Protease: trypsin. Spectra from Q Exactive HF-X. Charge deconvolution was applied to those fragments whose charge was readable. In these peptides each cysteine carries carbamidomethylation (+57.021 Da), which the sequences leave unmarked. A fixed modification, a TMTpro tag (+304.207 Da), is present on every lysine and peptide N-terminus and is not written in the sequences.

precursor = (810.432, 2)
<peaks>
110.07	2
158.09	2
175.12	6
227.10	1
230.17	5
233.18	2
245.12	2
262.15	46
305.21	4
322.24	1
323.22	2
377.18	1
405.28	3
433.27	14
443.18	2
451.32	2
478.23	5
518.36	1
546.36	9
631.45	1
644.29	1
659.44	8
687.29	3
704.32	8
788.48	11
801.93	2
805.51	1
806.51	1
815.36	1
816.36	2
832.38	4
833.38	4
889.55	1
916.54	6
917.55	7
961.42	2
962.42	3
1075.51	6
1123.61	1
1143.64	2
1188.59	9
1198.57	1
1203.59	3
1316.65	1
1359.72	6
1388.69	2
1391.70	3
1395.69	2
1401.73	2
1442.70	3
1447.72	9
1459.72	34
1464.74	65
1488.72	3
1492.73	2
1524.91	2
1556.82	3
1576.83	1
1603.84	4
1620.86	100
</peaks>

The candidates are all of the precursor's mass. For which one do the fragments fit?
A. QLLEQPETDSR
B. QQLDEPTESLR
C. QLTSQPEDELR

Selected: A, QLLEQPETDSR. How many b and y ions does each candidate match? 12 for A, 2 for B and 3 for C.

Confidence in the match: firm
Peak assignments:
158.09 y1-NH3
175.12 y1
245.12 y2-NH3
262.15 y2
305.21 cleaved tag
377.18 y3
405.28 a1
433.27 b1
443.18 int PETD
478.23 y4
518.36 a2
546.36 b2
631.45 a3
659.44 b3
687.29 y6-NH3
704.32 y6
788.48 b4
815.36 y7-NH3
832.38 y7
916.54 b5
961.42 y8